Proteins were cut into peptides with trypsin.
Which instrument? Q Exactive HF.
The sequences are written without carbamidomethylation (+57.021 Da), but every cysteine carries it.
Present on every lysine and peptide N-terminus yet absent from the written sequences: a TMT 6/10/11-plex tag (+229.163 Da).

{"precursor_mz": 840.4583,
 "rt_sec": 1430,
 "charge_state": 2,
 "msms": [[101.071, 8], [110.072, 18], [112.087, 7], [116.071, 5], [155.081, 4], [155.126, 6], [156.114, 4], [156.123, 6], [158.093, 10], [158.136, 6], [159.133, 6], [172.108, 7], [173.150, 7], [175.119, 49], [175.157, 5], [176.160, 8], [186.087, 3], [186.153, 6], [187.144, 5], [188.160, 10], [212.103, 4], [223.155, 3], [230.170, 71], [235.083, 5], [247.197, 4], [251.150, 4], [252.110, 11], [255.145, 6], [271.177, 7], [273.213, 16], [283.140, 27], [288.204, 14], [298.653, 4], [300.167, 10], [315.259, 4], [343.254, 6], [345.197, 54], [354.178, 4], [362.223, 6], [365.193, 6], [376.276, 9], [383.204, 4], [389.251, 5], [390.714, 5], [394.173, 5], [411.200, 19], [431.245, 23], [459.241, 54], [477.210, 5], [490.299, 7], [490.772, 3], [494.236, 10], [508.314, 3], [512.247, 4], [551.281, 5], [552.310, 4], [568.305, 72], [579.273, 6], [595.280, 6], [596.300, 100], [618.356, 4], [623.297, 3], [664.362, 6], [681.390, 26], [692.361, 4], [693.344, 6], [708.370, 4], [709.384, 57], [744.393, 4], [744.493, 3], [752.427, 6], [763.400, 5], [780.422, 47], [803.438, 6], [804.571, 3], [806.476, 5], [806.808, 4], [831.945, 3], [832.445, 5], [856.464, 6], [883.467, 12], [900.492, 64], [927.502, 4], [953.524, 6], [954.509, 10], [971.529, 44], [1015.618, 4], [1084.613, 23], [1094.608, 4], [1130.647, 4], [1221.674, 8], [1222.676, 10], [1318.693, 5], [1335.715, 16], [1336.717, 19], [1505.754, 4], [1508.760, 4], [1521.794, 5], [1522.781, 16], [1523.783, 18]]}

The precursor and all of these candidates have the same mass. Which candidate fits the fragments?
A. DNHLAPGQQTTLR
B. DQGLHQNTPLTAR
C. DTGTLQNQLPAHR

DNHLAPGQQTTLR (A).

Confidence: 0.99
Assignments: imm Q at 101.071, imm H at 110.072, imm R-NH3 at 112.087, internal PG at 155.081, y1-NH3 at 158.093, y1 at 175.119, internal GQ at 186.087, internal HL-CO at 223.155, intact tag at 230.170, internal HL at 251.150, internal NH at 252.110, y2-NH3 at 271.177, internal PGQ at 283.140, y2 at 288.204, b1 at 345.197, internal APGQ at 354.178, internal NHL at 365.193, y3 at 389.251, internal PGQQ at 411.200, a2 at 431.245, b2 at 459.241, y4 at 490.299, internal PGQQT at 512.247, a3 at 568.305, b3-NH3 at 579.273, b3 at 596.300, y5 at 618.356, a4 at 681.390, b4-NH3 at 692.361, b4 at 709.384, b12-H2O^2 at 744.393, a5 at 752.427, b5-NH3 at 763.400, b5 at 780.422, y7 at 803.438, precursor-NH3^2 at 831.945, precursor-NH3^2 13C at 832.445, y8-NH3 at 883.467, y8 at 900.492, y9-H2O at 953.524, y9-NH3 at 954.509, y9 at 971.529, y10 at 1084.613, y11 at 1221.674, y11 13C at 1222.676, y12-NH3 at 1318.693, y12 at 1335.715, y12 13C at 1336.717